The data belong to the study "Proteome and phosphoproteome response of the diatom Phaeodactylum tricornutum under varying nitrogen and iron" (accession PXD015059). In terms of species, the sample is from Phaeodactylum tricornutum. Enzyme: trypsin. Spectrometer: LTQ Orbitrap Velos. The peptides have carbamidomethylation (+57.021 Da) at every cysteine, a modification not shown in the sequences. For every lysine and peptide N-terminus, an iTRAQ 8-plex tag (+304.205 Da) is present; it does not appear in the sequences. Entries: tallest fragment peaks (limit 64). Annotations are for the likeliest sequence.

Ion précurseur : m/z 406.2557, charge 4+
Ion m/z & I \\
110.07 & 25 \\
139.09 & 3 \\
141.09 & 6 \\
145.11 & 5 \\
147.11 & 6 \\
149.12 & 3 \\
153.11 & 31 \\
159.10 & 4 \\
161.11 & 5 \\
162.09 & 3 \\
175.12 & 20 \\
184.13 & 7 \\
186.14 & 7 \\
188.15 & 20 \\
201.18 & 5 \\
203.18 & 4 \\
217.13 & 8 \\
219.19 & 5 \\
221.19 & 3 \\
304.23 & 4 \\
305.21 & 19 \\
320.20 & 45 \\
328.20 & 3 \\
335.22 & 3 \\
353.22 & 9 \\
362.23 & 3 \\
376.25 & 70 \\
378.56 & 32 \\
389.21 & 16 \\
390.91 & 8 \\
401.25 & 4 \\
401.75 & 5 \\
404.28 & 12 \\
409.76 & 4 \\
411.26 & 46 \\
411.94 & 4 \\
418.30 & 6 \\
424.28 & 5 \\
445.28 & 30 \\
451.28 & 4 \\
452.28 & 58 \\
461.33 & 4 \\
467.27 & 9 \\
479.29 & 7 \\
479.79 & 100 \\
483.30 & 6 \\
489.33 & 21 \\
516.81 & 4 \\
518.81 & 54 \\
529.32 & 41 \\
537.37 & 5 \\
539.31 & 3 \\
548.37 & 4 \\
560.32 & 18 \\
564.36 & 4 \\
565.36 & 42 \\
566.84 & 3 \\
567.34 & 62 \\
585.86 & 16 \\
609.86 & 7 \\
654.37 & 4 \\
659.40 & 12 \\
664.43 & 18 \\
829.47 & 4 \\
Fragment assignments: {"110.07": "imm H", "175.12": "y1", "305.21": "whole tag", "320.20": "y5+++", "353.22": "y6+++", "389.21": "y3", "390.91": "y7+++", "401.25": "b4++", "401.75": "p-H2O++++", "411.26": "y4++", "411.94": "b5+++", "424.28": "a1", "452.28": "b1", "479.79": "y5++", "483.30": "b7+++", "529.32": "y6++", "537.37": "a2", "565.36": "b2", "585.86": "y7++", "664.43": "b3"}
Best hit: FLVHKVDR
Est. probability: 99%
PTMs: only the fixed ones
Chemical formula: C61[13C]14H124N20[15N]2O17
Monoisotopic mass: 1620.9925 Da
Precursor mass error: +0.7 ppm
Matched intensity: 49%
Bonds covered: 6 of 7
Source protein: phosphoribosylformylglycinamidine synthase (PHATRDRAFT_17772, B7FQE5)
Species: Phaeodactylum tricornutum
Measured neutral mass: 1620.994 Da